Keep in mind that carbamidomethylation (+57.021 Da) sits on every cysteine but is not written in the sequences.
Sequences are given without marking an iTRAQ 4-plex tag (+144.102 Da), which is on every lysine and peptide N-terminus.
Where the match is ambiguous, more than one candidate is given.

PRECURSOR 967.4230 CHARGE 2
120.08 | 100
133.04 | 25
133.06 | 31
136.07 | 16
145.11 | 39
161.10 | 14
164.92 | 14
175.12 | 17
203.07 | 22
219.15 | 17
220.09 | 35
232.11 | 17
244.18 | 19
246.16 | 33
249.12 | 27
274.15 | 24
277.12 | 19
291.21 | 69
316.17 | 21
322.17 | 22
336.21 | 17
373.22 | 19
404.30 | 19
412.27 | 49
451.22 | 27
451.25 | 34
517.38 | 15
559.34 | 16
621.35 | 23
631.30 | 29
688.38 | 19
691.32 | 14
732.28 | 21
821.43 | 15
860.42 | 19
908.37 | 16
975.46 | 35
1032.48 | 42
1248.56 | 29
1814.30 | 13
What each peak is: 133.06 [y1], 220.09 [y2], 244.18 [b1], 412.27 [b3], 559.34 [b4], 688.38 [b5], 860.42 [b7], 975.46 [b8], 1032.48 [b9], 203.07 [y2-NH3], 316.17 [internal PAF], 120.08 [immonium F], 133.04 [immonium C(cam)], 145.11 [tag ion]
Sequence: VPAFEGDDGFCVFESN
P(correct): 0.99
Modified residues: only the fixed ones
Error: -0.4 ppm
Backbone bonds with an ion: 9 of 15
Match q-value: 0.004
From protein: Elongation factor 1-gamma (Eef1g, Q9D8N0)
Protein positions: 58-73
Taxon: Mus musculus
Measured neutral mass: 1932.831 Da

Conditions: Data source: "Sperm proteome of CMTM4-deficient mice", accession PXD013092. The biological material was derived from Mus musculus. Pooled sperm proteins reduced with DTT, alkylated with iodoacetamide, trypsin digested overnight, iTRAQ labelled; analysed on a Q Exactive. Recorded for this sample: material: sperm; itraq mix: Cmtm4 knockout and wild type. The digest was prepared with trypsin. Instrument = Q Exactive.